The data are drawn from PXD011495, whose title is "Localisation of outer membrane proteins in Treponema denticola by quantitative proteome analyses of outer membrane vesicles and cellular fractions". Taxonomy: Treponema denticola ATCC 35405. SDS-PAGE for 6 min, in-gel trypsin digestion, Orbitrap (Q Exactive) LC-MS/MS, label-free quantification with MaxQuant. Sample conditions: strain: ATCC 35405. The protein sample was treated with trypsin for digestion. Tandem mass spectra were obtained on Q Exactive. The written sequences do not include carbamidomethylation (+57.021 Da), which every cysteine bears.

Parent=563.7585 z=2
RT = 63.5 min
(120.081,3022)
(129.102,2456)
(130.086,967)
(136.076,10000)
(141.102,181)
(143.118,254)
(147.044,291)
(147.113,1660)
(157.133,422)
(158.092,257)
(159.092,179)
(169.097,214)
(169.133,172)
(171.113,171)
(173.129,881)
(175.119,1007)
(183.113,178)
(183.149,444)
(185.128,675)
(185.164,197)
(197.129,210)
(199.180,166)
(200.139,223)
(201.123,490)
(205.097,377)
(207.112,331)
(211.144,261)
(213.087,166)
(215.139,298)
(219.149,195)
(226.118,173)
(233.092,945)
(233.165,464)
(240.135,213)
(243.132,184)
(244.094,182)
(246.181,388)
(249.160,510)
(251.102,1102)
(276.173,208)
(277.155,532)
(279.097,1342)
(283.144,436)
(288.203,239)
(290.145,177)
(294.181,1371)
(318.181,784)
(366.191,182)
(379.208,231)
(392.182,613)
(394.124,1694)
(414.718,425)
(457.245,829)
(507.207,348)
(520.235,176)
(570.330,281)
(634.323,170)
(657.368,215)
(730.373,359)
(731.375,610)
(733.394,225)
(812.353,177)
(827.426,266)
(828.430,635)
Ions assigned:
y1+ +K 147.113
y2+ +F 294.181
y3+ +Y 457.245
y4+ +L 570.330
y5+ +Y 733.394
b2+ +YD 279.097
b3+ +D 394.124
y1-H2O+ 129.102
y1-NH3+ 130.086
y2-H2O+ 276.173
y2-NH3+ 277.155
a2+ 251.102
internal DYL 392.182
internal DDYL 507.207
immonium F 120.081
immonium Y 136.076
Leading candidate: YDDYLYFK
Assignment confidence: confident, 99%
Modifications: none
Chemical formula: C56H71N9O16
Share of listed intensity explained: 62%
Backbone bonds with an ion: 6 of 7
Taxon: Treponema denticola
Order not fixed by the main ion series: Y1-D2